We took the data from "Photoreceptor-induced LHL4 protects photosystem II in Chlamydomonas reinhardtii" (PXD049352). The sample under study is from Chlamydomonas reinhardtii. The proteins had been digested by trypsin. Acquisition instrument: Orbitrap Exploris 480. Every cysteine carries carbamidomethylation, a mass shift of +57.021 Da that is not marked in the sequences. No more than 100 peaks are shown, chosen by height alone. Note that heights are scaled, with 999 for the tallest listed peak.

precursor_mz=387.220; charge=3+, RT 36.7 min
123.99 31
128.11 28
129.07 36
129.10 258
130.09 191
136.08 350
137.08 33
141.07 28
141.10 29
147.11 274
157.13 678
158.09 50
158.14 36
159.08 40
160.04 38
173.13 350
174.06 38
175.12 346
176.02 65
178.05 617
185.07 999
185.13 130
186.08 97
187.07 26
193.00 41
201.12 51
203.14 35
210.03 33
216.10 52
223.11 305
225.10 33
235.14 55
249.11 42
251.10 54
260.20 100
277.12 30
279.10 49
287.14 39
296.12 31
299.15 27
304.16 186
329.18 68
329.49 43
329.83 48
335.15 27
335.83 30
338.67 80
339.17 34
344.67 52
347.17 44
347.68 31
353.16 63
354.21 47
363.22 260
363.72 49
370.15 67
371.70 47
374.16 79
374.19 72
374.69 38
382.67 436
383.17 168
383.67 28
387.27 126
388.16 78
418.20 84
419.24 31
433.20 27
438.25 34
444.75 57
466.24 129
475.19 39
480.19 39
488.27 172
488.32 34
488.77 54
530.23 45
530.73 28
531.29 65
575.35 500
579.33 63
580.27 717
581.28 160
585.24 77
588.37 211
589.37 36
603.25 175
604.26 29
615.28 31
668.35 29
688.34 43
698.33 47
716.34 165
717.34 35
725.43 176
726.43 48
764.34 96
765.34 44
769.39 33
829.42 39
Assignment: AISYHSQIIK (confident, 99%)
Elemental formula: C53H86N14O15 | Intensity explained: 31% | Cleavages seen: 6 of 9 | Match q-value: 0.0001 | From protein: Uncharacterized protein (CHLRE_05g242400v5, A8I547) | Position in protein: 101-110 | Taxon: Chlamydomonas reinhardtii | Observed mass: 1158.638 Da | Residues whose order the peaks leave open: A1-I2, S6-I8
Fragment matches: 129.10 = y1-H2O, 130.09 = y1-NH3, 136.08 = imm(Y), 137.08 = imm(Y) iso1, 147.11 = y1, 157.13 = a2, 158.14 = a2 iso1, 185.13 = b2, 260.20 = y2, 329.18 = int. SQI, 335.15 = int. HSQ-H2O, 353.16 = int. HSQ, 354.21 = y6-H2O^2, 363.22 = y6^2, 363.72 = y6^2 iso1, 370.15 = int. SYH-H2O, 388.16 = int. SYH, 444.75 = y7^2, 466.24 = int. HSQI, 475.19 = int. SYHS, 488.27 = y8^2, 488.77 = y8^2 iso1, 588.37 = y5, 589.37 = y5 iso1, 725.43 = y6, 726.43 = y6 iso1